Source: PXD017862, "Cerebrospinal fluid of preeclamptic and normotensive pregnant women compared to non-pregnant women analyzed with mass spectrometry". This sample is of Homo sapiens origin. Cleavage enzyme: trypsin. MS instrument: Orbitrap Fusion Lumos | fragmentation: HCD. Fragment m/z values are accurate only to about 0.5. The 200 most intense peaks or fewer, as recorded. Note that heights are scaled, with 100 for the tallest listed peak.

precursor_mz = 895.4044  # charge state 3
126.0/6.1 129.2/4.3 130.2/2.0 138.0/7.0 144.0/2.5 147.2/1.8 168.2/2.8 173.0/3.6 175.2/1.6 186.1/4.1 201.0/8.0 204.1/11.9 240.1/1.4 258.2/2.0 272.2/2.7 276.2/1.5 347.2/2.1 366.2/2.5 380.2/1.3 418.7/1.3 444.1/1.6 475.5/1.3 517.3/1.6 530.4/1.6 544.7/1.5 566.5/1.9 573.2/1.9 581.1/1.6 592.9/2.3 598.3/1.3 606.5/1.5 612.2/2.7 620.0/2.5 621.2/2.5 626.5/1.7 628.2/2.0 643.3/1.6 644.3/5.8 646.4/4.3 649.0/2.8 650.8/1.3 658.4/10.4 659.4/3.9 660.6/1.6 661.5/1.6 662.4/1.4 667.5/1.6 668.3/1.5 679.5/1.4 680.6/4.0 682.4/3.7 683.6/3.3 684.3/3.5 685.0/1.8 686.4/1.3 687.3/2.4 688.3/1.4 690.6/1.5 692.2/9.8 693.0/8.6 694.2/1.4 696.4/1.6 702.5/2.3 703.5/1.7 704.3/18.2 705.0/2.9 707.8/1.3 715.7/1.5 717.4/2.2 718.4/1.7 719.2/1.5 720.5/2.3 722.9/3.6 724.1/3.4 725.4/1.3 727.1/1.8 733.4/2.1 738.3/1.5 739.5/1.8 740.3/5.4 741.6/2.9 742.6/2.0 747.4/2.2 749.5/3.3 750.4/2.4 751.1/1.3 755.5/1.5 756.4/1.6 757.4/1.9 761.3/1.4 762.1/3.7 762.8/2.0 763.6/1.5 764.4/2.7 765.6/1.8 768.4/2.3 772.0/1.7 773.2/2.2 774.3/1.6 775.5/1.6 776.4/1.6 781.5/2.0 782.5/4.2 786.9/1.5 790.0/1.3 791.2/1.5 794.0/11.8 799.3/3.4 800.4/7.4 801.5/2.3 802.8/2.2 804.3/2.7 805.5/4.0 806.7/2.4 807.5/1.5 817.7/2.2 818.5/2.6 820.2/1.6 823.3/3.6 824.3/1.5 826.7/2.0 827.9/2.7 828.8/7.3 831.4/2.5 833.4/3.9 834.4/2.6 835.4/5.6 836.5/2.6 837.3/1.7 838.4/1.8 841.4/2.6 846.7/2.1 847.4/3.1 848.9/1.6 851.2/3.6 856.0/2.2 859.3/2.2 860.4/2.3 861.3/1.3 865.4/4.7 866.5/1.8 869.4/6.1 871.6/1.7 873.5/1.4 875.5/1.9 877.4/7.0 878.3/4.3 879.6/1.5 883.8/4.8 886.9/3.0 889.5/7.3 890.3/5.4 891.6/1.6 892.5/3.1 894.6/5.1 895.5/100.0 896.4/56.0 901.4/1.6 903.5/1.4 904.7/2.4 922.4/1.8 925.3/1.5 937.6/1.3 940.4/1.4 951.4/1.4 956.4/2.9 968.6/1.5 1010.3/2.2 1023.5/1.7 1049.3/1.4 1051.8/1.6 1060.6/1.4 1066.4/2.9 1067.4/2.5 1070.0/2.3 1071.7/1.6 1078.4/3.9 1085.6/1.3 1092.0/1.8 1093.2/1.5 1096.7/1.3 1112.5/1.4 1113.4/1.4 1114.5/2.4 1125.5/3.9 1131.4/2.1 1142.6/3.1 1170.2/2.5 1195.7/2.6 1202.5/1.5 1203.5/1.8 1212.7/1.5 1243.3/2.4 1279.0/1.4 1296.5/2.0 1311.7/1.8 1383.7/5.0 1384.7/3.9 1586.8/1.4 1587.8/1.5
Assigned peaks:
y1 +K 147.2
y2 +E 276.2
y3 +A 347.2
y4 +K 475.5
y5 +H 612.2
y6 +H 749.5
y7²⁺ +S 418.7
y8 +D 951.4
y9 +D 1066.4
y10 +E 1195.7
y10²⁺ 598.3
y11 +T 1296.5
y12 +S 1383.7
y12²⁺ 692.2
y16²⁺ 892.5
y19²⁺ +NEK 1078.4
y20²⁺ +E 1142.6
y22³⁺ +AE 828.8
b2 +AE 201.0
b3 +A 272.2
b5 +EE 530.4
b6 +N 644.3
b8 +EK 901.4
b10 +ET 1131.4
b10²⁺ 566.5
b11 +A 1202.5
b17²⁺ 925.3
b18²⁺ +S 968.6
b10-H2O 1113.4
b20-H2O²⁺ 1096.7
a8 873.5
prec-H2O³⁺ 889.5
y12 iso1 1384.7
Sequence: AEAEENEKETAVSTEDDSHHKAEK [firm, 99%]
Precursor mass error: +2.5 ppm | Source protein: SPARC-like protein 1 (SPARCL1, Q14515) | Protein positions: 47-70 | Neutral mass: 2683.191 Da